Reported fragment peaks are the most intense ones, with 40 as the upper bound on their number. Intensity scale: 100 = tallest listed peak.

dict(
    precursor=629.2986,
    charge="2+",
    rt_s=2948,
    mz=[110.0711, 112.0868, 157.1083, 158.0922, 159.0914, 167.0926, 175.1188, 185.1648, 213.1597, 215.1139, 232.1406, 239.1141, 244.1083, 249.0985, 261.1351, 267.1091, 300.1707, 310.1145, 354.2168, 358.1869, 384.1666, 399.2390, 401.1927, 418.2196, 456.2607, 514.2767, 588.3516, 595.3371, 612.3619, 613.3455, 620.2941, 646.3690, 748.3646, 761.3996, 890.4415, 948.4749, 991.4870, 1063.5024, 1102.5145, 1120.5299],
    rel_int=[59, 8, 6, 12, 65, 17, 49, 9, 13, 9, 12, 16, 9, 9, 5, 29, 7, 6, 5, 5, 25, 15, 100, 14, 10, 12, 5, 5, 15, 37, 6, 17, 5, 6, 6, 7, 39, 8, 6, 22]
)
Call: HETEDMGILGR [0.99]
Modified residues: none; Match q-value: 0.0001; Protein: Glycerol-3-phosphate dehydrogenase [NAD(P)+] (gpsA, A0A857DIT5); Location: 326-336
Fragment ions:
imm H: 110.0711
imm R-NH3: 112.0868
y1-H2O: 157.1083
y1-NH3: 158.0922
y1: 175.1188
y2-NH3: 215.1139
y2: 232.1406
a2: 239.1141
b2-H2O: 249.0985
b2: 267.1091
precursor-H2O^2+: 620.2941
y6: 646.3690
y7: 761.3996
y8: 890.4415
y9: 991.4870
y10-H2O: 1102.5145
y10: 1120.5299

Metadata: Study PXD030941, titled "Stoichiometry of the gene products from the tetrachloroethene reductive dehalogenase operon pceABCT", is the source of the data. The analysed material came from Dehalobacter restrictus. Digestion protease: trypsin. Run on Orbitrap Exploris 480, fragmented with HCD.